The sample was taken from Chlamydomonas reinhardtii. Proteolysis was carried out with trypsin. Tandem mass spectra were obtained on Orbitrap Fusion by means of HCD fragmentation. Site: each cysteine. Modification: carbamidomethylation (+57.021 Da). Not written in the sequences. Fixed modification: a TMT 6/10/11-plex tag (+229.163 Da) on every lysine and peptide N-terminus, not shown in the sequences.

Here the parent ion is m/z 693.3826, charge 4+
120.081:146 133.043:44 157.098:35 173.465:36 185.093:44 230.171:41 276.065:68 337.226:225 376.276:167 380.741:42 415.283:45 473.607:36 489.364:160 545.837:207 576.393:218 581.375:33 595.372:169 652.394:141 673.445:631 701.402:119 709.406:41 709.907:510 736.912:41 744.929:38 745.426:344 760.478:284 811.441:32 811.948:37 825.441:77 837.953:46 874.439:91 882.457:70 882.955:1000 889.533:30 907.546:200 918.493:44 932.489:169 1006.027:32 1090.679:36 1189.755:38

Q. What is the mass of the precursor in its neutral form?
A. M = (m/z − 1.00728) × 4 = 2769.501 Da.

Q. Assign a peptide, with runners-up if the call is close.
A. KIEFNVNDACDVFSPSLK (0.99)

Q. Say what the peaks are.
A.
| m/z | ion |
|---|---|
| 882.955 | b(11)^2+ |
| 673.445 | y(4) |
| 709.907 | b(8)^2+ |
| 745.426 | b(9)^2+ |
| 760.478 | y(5) |
| 337.226 | y(4)^2+ |
| 576.393 | y(3) |
| 545.837 | b(5)^2+ |
| 907.546 | y(6) |
| 932.489 | b(12)^2+ |
| 595.372 | b(6)^2+ |
| 376.276 | y(1) |
| 489.364 | y(2) |
| 120.081 | imm. F |
| 652.394 | b(7)^2+ |
| 874.439 | b(11)-NH3^2+ |
| 825.441 | b(10)^2+ |
| 276.065 | int. CD |
| 415.283 | b(3)^2+ |
| 185.093 | int. SP |
| 133.043 | imm. C(cam) |
| 380.741 | y(5)^2+ |
| 736.912 | b(9)-NH3^2+ |
| 230.171 | tag ion |
| 157.098 | int. SP-CO |
| 1006.027 | b(13)^2+ |
| 889.533 | y(6)-H2O |